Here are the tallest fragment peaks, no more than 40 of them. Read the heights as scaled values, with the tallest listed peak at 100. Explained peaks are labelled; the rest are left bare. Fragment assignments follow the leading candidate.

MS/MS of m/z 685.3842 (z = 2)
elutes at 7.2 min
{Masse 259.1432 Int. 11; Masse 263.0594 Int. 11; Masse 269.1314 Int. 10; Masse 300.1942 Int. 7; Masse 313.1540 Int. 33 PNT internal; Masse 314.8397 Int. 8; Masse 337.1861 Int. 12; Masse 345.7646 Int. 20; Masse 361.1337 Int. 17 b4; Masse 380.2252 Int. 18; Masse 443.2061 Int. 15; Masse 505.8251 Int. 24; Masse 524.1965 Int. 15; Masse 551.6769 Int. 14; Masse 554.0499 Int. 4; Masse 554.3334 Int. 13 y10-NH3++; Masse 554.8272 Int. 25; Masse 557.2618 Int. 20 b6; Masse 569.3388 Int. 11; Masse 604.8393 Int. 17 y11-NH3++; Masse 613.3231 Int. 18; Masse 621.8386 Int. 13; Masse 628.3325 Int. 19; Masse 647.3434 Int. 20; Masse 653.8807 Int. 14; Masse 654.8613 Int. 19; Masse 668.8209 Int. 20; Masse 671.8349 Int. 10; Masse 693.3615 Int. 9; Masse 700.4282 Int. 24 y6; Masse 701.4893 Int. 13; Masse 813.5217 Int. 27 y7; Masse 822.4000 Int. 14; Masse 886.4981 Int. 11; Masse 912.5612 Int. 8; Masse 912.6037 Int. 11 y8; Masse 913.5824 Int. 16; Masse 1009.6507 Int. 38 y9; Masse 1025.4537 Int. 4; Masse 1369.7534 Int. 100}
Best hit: SGTDPVIPNTLKK (90%)
Mods: none
Molecular formula: C60H104N16O20
Monoisotopic mass: 1368.7613 Da
Precursor mass error: -5.4 ppm
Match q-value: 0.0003
Precursor neutral mass: 1368.754 Da

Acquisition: Digestion was done with trypsin.